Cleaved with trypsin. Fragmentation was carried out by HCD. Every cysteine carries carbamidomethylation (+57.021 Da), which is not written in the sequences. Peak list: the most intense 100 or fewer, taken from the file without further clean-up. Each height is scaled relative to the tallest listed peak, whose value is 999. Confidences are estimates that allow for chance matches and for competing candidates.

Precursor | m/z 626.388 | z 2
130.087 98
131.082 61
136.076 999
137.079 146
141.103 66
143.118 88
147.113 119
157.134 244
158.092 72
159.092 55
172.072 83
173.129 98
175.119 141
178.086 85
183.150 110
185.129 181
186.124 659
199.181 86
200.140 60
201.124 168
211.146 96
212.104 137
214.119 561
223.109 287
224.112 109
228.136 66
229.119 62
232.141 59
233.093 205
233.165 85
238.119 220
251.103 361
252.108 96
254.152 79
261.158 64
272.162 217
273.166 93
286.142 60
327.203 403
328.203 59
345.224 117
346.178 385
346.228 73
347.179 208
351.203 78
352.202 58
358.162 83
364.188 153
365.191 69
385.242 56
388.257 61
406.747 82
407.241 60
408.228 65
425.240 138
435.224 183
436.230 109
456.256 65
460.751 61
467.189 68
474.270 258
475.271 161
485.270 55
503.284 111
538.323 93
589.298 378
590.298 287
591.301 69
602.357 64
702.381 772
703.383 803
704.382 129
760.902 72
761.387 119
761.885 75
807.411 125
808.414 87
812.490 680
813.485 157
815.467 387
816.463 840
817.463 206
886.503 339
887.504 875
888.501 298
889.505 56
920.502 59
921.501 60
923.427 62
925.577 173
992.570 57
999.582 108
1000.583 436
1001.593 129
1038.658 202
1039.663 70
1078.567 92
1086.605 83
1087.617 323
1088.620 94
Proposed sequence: NVLLPIVDLQK (near certain, 99%)
Modifications: none | Elemental formula: C58H102N14O16 | Monoisotopic mass: 1250.7598 Da | Explained intensity: 18% | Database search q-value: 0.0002 | Measured neutral mass: 1250.761 Da
Peak identities:
147.113 y1
388.257 y3
503.284 y4
602.357 y5
812.490 y7
406.747 y7^2
925.577 y8
1038.658 y9
214.119 b2
327.203 b3
130.087 y1-NH3
485.270 y4-H2O
186.124 a2
328.203 b3+i
1039.663 y9+i
Probable second peptide in the scan: YSLAILDELGR, charge 2, m/z 625.34; its peaks: y1 175.119, y2 232.141, b2 251.103, y3 345.224, b3 364.188, b4 435.224, y4 474.270, y5 589.298, y6 702.381, y7 815.467, y8 886.503, y9 999.582